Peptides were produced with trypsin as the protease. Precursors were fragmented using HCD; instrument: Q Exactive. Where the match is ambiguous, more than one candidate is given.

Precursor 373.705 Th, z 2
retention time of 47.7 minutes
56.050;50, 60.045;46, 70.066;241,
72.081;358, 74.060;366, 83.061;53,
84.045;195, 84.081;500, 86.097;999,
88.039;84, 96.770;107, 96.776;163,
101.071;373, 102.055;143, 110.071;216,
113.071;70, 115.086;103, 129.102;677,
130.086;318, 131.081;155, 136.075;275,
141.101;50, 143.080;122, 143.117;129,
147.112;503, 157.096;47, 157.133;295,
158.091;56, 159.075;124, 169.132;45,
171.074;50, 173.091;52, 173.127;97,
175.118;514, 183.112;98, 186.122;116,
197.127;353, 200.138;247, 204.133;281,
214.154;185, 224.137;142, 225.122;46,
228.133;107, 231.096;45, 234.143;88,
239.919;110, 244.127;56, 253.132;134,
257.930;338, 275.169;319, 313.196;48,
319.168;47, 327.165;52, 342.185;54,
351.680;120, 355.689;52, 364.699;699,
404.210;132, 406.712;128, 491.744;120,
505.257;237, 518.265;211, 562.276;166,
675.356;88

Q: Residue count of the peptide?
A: The peptide is 7 residues long.

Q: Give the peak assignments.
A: 74.060 = immonium T, 84.045 = immonium E-H2O, 84.081 = immonium K-NH3, 86.097 = immonium L/I, 101.071 = a1, 102.055 = immonium E, 129.102 = y1-H2O, 130.086 = y1-NH3, 147.112 = y1, 186.122 = y2-H2O, 204.133 = y2, 214.154 = a2, 224.137 = b2-H2O, 225.122 = b2-NH3, 244.127 = y5-H2O^2+, 253.132 = y5^2+, 275.169 = y3, 364.699 = prec-H2O^2+, 404.210 = y4, 505.257 = y5

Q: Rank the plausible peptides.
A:
  QLTEAGK, probability 0.98

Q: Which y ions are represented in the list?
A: y1, y2, y3, y4 and y5.

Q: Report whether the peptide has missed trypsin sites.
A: No.